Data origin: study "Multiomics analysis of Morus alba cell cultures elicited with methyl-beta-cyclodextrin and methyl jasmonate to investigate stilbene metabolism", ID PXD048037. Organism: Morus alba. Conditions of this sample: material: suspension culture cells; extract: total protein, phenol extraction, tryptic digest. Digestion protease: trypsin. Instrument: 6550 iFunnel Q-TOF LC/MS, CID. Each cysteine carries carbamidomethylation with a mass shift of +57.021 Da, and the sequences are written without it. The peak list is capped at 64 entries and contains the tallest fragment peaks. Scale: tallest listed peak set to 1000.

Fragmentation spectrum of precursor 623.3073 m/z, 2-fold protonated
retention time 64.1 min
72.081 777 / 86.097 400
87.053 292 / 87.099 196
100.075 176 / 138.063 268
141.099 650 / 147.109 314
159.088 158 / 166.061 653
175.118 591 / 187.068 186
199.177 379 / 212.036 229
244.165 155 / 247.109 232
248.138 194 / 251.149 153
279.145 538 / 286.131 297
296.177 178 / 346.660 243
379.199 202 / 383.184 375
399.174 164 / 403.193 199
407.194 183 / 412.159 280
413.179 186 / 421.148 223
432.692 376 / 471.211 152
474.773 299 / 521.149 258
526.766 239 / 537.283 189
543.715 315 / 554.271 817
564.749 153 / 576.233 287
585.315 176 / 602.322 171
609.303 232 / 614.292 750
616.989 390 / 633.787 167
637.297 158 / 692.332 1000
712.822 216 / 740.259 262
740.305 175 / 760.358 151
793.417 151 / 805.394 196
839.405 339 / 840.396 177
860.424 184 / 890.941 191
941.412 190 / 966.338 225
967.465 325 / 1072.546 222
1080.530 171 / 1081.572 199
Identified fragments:
- 175.118: y1
- 692.332: y6
- 839.405: y7
- 967.465: y8
- 1080.530: y9
- 166.061: b1
- 279.145: b2
- 554.271: b4
- 251.149: a2
- 614.292: prec-H2O++
- 86.097: L/I immonium
Peptide candidates:
#1 (fo)-HLQFPSFADR, 0.80